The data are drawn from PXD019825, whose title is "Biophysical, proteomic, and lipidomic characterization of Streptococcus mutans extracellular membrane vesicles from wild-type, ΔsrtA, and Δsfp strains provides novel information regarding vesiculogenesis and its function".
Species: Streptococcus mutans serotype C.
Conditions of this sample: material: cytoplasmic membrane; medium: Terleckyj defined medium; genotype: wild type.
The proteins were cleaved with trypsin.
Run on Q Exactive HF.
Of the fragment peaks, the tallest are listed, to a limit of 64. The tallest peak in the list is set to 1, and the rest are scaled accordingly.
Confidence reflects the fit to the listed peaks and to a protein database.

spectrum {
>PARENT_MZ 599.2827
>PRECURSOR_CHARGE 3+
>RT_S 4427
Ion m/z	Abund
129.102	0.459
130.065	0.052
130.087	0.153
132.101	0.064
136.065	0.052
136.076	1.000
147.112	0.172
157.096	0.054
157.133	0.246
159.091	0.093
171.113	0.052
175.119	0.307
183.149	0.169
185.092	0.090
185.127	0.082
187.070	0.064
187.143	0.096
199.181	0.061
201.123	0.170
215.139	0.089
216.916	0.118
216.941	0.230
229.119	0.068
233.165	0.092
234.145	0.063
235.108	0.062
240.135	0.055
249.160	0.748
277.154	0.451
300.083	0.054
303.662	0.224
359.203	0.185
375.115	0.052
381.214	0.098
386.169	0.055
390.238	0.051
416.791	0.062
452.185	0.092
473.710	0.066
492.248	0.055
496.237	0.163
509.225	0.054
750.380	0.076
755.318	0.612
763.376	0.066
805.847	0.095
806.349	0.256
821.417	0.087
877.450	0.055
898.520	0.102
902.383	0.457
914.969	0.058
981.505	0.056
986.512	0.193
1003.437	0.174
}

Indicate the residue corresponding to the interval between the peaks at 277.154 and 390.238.
The gap equals 113.084 and corresponds to leucine or isoleucine (L/I), which has a residue mass of 113.084.

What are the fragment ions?
136.076 = immonium Y, 249.160 = a_2+, 755.318 = y_7+, 129.102 = y_1-H2O+, 902.383 = y_8+, 277.154 = b_2+, 1003.437 = y_9+, 147.112 = y_1+, 201.123 = internal IS, 496.237 = y_4+, 130.087 = y_1-NH3+, 381.214 = y_3+, 234.145 = y_2+, 235.108 = internal FS, 375.115 = internal GSDD, 390.238 = b_3+

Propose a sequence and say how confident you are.
LYISSQTTFGSDDFSK
Match confidence: 99%

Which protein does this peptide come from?
DUF6287 domain-containing protein (A0A0H5ATQ9), residues 179 to 194; it is shared, with other genes numbering 3.

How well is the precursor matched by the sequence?
-2.7 ppm, based on a calculated m/z of 599.2843.

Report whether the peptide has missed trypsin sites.
Missed cleavages: none.